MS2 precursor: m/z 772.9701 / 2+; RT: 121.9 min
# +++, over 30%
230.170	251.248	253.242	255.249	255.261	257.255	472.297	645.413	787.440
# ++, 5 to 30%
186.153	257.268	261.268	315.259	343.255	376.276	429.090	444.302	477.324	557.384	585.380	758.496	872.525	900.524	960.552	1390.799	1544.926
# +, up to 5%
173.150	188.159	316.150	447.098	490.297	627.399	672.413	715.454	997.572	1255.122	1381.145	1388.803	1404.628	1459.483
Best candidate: [+229.1629]-LEISDLPATK[+229.1629], 0.99
Formula: C64[13C]8H123N13[15N]2O21
Theoretical neutral mass: 1543.9227 Da
Backbone bonds with an ion: 9 of 9
Neutral mass: 1543.926 Da
Explained peaks:
  787.44 b5
  230.17 cleaved tag
  645.41 y4
  472.30 b2
  343.26 b1
  1544.93 prec
  900.52 b6
  315.26 a1
  758.50 y5
  444.30 a2
  477.32 y2
  376.28 y1
  960.55 y7
  872.53 a6
  585.38 b3
  557.38 a3
  672.41 b4
  997.57 b7
  627.40 y4-H2O
  316.15 internal-ISD

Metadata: Sample species: Cyprinodon variegatus. The proteins had been digested by trypsin. Note that the instrument was LTQ Orbitrap Elite.